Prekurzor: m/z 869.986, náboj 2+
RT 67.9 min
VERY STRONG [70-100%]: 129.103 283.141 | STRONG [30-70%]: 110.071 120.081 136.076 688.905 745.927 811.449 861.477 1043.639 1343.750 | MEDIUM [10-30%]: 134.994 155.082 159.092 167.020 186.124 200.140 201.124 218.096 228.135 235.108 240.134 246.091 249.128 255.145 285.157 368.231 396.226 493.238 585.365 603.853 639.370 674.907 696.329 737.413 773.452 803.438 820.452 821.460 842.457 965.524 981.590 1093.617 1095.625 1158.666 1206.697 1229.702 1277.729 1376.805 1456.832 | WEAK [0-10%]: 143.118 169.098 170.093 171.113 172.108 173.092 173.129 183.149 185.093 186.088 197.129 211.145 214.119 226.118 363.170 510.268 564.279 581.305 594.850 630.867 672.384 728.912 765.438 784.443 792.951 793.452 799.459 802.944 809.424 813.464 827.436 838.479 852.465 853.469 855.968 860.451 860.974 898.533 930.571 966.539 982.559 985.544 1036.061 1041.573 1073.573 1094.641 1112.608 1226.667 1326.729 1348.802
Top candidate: PGQLNADLRKLAVNMV
Match probability: 0.99
Calculated mass: 1737.9560 Da; Cleavages seen: 15 of 15
Ion assignments:
- y(2), 249.128
- y(3), 363.170
- y(9), 1043.639
- y(10), 1158.666
- y(11), 1229.702
- y(12), 1343.750
- y(12)²⁺, 672.384
- y(13), 1456.832
- y(13)²⁺, 728.912
- y(14)²⁺, 792.951
- y(15)²⁺, 821.460
- b(2), 155.082
- b(3), 283.141
- b(4), 396.226
- b(5), 510.268
- b(6), 581.305
- b(7), 696.329
- b(8), 809.424
- b(9), 965.524
- b(10), 1093.617
- b(11), 1206.697
- b(11)²⁺, 603.853
- b(12), 1277.729
- b(12)²⁺, 639.370
- b(13), 1376.805
- b(13)²⁺, 688.905
- b(14)²⁺, 745.927
- b(15)²⁺, 811.449
- y(12)-NH3, 1326.729
- y(14)-NH3²⁺, 784.443
- b(5)-NH3, 493.238
- b(6)-NH3, 564.279
- b(11)-H2O²⁺, 594.850
- b(14)-NH3²⁺, 737.413
- a(3), 255.145
- a(4), 368.231
- a(13), 1348.802
- precursor-H2O²⁺, 860.974
- precursor-NH3²⁺, 861.477
- int(AV-CO), 143.118
- int(AV), 171.113
- int(GQ), 186.088
- int(VN-CO), 186.124
- int(LN-CO), 200.140
- int(VN), 214.119
- int(NM-CO), 218.096
- int(LN), 228.135
- int(NM), 246.091
- int(AVN), 285.157
- y(14)²⁺ isotope, 793.452

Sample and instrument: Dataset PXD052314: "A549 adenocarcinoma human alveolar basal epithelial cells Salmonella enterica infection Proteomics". Species listed for the study: Escherichia coli and Homo sapiens. The sample: strain: A549; material: cells. Sample preparation did not include digestion with a protease. The measurements used Orbitrap Exploris 480 as the mass spectrometer and HCD for fragmentation.